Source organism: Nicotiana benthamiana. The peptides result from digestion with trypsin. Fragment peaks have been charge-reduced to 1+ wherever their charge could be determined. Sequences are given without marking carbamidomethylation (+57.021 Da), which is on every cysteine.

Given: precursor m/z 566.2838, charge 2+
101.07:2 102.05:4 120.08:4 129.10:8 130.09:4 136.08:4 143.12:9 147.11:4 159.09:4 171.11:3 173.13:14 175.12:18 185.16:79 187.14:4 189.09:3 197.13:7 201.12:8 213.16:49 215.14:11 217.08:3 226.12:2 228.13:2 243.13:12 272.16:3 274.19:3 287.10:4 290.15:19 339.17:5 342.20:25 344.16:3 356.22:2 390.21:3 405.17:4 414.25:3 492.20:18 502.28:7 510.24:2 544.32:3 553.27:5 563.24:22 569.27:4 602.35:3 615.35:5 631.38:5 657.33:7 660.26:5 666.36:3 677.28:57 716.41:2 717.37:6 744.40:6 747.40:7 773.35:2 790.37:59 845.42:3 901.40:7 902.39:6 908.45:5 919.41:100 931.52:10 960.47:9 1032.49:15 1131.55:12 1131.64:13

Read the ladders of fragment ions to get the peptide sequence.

Taking the precursor at m/z 566.2838 with its charge of 2+, we get a neutral mass of 1130.553 Da.

Here is the y series, read from the C-terminus and starting from water plus a proton (19.018):
y1 175.12: +156.10 = R
y2 290.15: +115.03 = D
y3 405.17: +115.02 = D
y4 492.20: +87.03 = S
y5 563.24: +71.04 = A
y6 677.28: +114.04 = N
y7 790.37: +113.09 = L/I
y8 919.41: +129.04 = E
y9 1032.49: +113.08 = L/I
From the last y ion up to MH+: 99.07 = V

b ladder as read from the N-terminus, with a proton (1.007) as the base:
b2 213.16: +212.15 = tentatively L/I + V, order unknown
b3 342.20: +129.04 = E

Matched to VLELNASDDR, 1130.557 Da calc. The mass differences alone cannot distinguish L from I.

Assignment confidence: 99%
Assigned peaks: y1 at 175.12 | y2 at 290.15 | y3 at 405.17 | y4 at 492.20 | y5 at 563.24 | y6 at 677.28 | y7 at 790.37 | y8 at 919.41 | y9 at 1032.49 | b2 at 213.16 | b3 at 342.20 | y6-NH3 at 660.26 | y7-NH3 at 773.35 | y8-H2O at 901.40 | y8-NH3 at 902.39 | a2 at 185.16 | internal LE-CO at 215.14 | internal LN at 228.13 | internal LE at 243.13 | internal LEL at 356.22 | Imm-E at 102.05